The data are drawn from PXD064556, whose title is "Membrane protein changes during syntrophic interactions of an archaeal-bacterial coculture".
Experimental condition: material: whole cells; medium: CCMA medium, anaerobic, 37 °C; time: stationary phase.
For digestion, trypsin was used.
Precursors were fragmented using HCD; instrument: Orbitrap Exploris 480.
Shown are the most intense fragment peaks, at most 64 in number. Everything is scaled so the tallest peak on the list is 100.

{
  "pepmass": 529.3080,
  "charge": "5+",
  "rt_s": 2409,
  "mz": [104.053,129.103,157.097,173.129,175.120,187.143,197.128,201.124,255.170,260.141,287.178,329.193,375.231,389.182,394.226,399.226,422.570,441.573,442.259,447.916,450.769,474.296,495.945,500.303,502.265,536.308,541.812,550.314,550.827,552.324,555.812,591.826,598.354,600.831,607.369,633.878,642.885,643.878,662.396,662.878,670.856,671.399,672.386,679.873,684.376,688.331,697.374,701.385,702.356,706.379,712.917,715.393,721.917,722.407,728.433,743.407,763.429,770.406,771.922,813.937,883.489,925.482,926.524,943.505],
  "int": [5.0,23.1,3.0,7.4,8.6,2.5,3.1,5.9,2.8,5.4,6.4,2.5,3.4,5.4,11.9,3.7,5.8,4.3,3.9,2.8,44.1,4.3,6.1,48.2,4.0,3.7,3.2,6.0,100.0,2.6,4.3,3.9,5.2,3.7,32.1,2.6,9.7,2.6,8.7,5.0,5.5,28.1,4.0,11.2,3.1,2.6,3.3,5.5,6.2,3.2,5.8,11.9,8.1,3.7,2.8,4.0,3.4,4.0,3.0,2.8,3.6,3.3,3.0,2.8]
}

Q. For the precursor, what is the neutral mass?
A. Applying (m/z − 1.00728) × 5 yields 2641.504 Da.

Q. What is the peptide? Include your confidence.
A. MKELAEKLGVTTGALTVLVDRLER
Probability: 99%

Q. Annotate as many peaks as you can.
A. 104.05 [immonium M], 129.10 [GV-CO internal], 157.10 [GV internal], 173.13 [VT-CO internal], 175.12 [y1], 201.12 [VT internal], 260.14 [b2], 287.18 [y4++], 389.18 [b3], 394.23 [y6++], 442.26 [y7-NH3++], 450.77 [y7++], 500.30 [y8++], 502.27 [b4], 550.31 [b10++], 550.83 [y9++], 591.83 [b11-H2O++], 598.35 [y10-H2O++], 600.83 [b11++], 607.37 [y10++], 633.88 [y11-H2O++], 642.89 [y11++], 662.40 [y12-H2O++], 662.88 [y12-NH3++], 671.40 [y12++], 679.87 [b13++], 702.36 [b6], 706.38 [b14-H2O++], 712.92 [y13-H2O++], 715.39 [b14++], 721.92 [y13++], 763.43 [b15-NH3++], 770.41 [y6-NH3], 771.92 [b15++], 813.94 [b16-NH3++], 883.49 [y7-NH3]

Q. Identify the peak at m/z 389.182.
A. The annotation at m/z 389.182 is b3, which stands for the first 3 residues (MKE), charge 1+.

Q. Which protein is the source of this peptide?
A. Transcriptional regulator, MarR family (DVU_2799, Q727Q6, Nitratidesulfovibrio vulgaris), residues 50 to 73.